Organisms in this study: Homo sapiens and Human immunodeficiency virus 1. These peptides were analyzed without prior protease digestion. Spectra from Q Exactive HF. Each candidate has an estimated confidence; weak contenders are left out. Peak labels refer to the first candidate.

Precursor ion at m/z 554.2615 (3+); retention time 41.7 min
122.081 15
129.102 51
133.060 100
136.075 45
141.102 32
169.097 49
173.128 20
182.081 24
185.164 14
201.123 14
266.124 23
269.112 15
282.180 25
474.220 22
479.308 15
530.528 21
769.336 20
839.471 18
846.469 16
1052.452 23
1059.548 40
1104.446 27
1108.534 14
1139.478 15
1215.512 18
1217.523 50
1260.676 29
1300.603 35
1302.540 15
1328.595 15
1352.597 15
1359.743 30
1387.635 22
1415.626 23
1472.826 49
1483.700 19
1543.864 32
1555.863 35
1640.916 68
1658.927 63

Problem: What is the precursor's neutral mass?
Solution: M = (m/z − 1.00728) × 3 = 1659.763 Da.

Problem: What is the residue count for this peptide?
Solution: 14 amino acid residues.

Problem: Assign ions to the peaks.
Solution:
* 133.060 = y(1)
* 266.124 = b(2)
* 474.220 = b(4)
* 1052.452 = b(9)
* 1215.512 = b(10)
* 1328.595 = b(11)
* 1415.626 = b(12)
* 1300.603 = a(11)
* 1387.635 = a(12)
* 136.075 = immonium Y

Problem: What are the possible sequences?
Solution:
1. HQHAYDGKDYISLN (near certain)

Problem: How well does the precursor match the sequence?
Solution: A theoretical m/z of 554.2620 puts the error at -0.9 ppm.

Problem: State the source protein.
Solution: HLA class I histocompatibility antigen, alpha chain F (HLA-F, P30511, Homo sapiens), residues 135 to 148.

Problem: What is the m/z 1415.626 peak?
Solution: m/z 1415.626 represents b(12), namely the first 12 residues (HQHAYDGKDYIS), charge 1+.

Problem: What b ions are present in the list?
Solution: b2, b4, b9, b10, b11 and b12.